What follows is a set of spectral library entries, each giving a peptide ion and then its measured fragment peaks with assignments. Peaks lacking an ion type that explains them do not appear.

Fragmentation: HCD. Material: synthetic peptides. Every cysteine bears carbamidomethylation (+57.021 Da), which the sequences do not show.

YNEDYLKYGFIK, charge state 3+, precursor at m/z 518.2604
  120.080 / 3 [immonium F]
  129.102 / 11 [y1-H2O]
  130.086 / 3 [y1-NH3]
  136.076 / 80 [immonium Y]
  147.113 / 10 [y1]
  242.186 / 2 [y2-H2O]
  244.092 / 3 [NE internal]
  250.119 / 4 [a2]
  260.196 / 2 [y2]
  261.086 / 6 [b2-NH3]
  278.113 / 12 [b2]
  359.120 / 2 [NED internal]
  378.226 / 5 [y6++]
  390.128 / 2 [b3-NH3]
  407.155 / 2 [b3]
  434.768 / 3 [y7++]
  464.286 / 6 [y4]
  496.255 / 1 [KYGF internal]
  505.156 / 3 [b4-NH3]
  512.258 / 3 [parent-H2O+++]
  512.584 / 29 [parent-NH3+++]
  516.299 / 15 [y8++]
  522.184 / 4 [b4]
  573.812 / 13 [y9++]
  627.349 / 13 [y5]
  629.329 / 15 [y10-H2O++]
  638.334 / 56 [y10++]
  668.217 / 1 [b5-NH3]
  686.351 / 2 [y11-H2O++]
  686.842 / 28 [y11-NH3++]
  695.355 / 100 [y11++]
  755.446 / 6 [y6]
  868.528 / 3 [y7]
  1031.590 / 2 [y8]
  1146.617 / 2 [y9]
Reliability: 0.99

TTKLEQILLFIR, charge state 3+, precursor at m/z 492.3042
  120.081 / 1 [immonium F]
  175.107 / 3 [a2]
  175.119 / 3 [y1]
  199.180 / 6 [IL-CO internal]
  203.103 / 3 [b2]
  218.139 / 1 [y3++]
  227.175 / 5 [IL internal]
  274.681 / 5 [y4++]
  288.203 / 6 [y2]
  331.198 / 1 [b3]
  331.223 / 7 [y5++]
  342.190 / 3 [b6-H2O++]
  342.681 / 3 [b6-NH3++]
  351.195 / 15 [b6++]
  371.192 / 1 [LEQ internal]
  398.731 / 3 [b7-H2O++]
  399.226 / 1 [b7-NH3++]
  407.737 / 11 [b7++]
  435.271 / 52 [y3]
  444.281 / 2 [b4]
  455.273 / 2 [b8-H2O++]
  464.279 / 6 [b8++]
  484.277 / 1 [LEQI internal]
  486.631 / 2 [parent-NH3+++]
  499.287 / 3 [KLEQ internal]
  520.820 / 1 [b9++]
  548.355 / 100 [y4]
  555.314 / 3 [b5-H2O]
  573.324 / 3 [b5]
  628.393 / 1 [y10-NH3++]
  636.905 / 7 [y10++]
  661.439 / 59 [y5]
  678.917 / 2 [y11-NH3++]
  683.372 / 4 [b6-H2O]
  684.358 / 3 [b6-NH3]
  687.429 / 4 [y11++]
  701.382 / 44 [b6]
  774.524 / 8 [y6]
  786.472 / 1 [a7]
  796.456 / 4 [b7-H2O]
  797.445 / 4 [b7-NH3]
  814.467 / 39 [b7]
  910.526 / 1 [b8-NH3]
  927.551 / 8 [b8]
Reliability: 0.99

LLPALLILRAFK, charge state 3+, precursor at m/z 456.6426
  120.080 / 4 [immonium F]
  129.102 / 4 [y1-H2O]
  141.102 / 2 [PA-CO internal]
  147.112 / 2 [y1]
  169.096 / 3 [PA internal]
  199.180 / 27 [a2]
  227.175 / 11 [b2]
  282.180 / 6 [LPA internal]
  381.253 / 33 [y10+++]
  395.264 / 5 [b4]
  487.329 / 4 [y8++]
  508.350 / 4 [b5]
  571.375 / 100 [y10++]
  634.401 / 5 [y5]
  747.484 / 5 [y6]
  860.569 / 3 [y7]
  973.648 / 2 [y8]
Reliability: 0.99

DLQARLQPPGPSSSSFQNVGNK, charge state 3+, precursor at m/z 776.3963
  129.102 / 1 [y1-H2O]
  201.123 / 4 [a2]
  229.118 / 2 [b2]
  252.134 / 3 [PPG internal]
  318.177 / 5 [y3]
  413.232 / 3 [b7++]
  417.246 / 1 [y4]
  436.219 / 2 [PPGPS internal]
  461.759 / 5 [b8++]
  510.285 / 2 [b9++]
  531.289 / 2 [y5]
  538.796 / 2 [b10++]
  584.315 / 2 [b5]
  626.302 / 7 [y12++]
  659.347 / 2 [y6]
  697.400 / 3 [b6]
  703.339 / 3 [y14++]
  742.861 / 4 [y15-H2O++]
  743.358 / 5 [y15-NH3++]
  751.865 / 100 [y15++]
  770.394 / 2 [parent-H2O+++]
  797.462 / 5 [a7]
  806.416 / 3 [y7]
  825.457 / 79 [b7]
  893.448 / 4 [y8]
  922.510 / 1 [b8]
  980.479 / 4 [y9]
  986.006 / 4 [y19++]
  1050.035 / 3 [y20++]
  1067.512 / 4 [y10]
  1076.586 / 6 [b10]
  1154.545 / 2 [y11]
  1251.596 / 4 [y12]
  1308.620 / 3 [y13]
  1405.671 / 5 [y14]
  1502.721 / 2 [y15]
Reliability: 0.99

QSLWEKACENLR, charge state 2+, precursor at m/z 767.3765
  175.119 / 2 [y1]
  216.097 / 2 [b2]
  311.171 / 1 [b3-H2O]
  329.181 / 2 [b3]
  402.245 / 1 [y3]
  498.233 / 2 [b4-NH3]
  515.262 / 1 [b4]
  531.287 / 1 [y4]
  603.290 / 3 [y9++]
  644.302 / 2 [b5]
  659.831 / 5 [y10++]
  691.316 / 3 [y5]
  703.343 / 3 [y11++]
  758.372 / 46 [parent-H2O++]
  758.866 / 100 [parent-NH3++]
  762.355 / 8 [y6]
  890.450 / 6 [y7]
  1019.493 / 6 [y8]
  1205.572 / 5 [y9]
Reliability: 0.99

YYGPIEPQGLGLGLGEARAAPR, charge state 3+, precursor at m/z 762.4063
  136.076 / 8 [immonium Y]
  155.082 / 2 [GP internal]
  183.149 / 2 [PI-CO internal]
  211.144 / 1 [PI internal]
  268.166 / 3 [GPI internal]
  299.139 / 18 [a2]
  327.134 / 7 [b2]
  340.187 / 2 [PIE internal]
  384.155 / 4 [b3]
  397.208 / 6 [GPIE internal]
  431.229 / 1 [YGPI internal]
  566.297 / 2 [a5]
  584.333 / 5 [y12++]
  594.292 / 2 [b5]
  634.690 / 20 [y19+++]
  640.876 / 1 [y13++]
  641.380 / 1 [y6]
  653.697 / 41 [y20+++]
  669.386 / 5 [y14++]
  695.340 / 2 [a6]
  705.323 / 1 [b6-H2O]
  708.052 / 6 [y21+++]
  723.335 / 7 [b6]
  733.416 / 2 [y15++]
  756.404 / 6 [parent-H2O+++]
  773.430 / 2 [y16-NH3++]
  781.941 / 100 [y16++]
  837.460 / 3 [y17-H2O++]
  846.463 / 23 [y17++]
  903.005 / 7 [y18++]
  951.532 / 12 [y19++]
  971.536 / 1 [y20-NH3++]
  980.042 / 45 [y20++]
  1061.572 / 3 [y21++]
Reliability: 0.99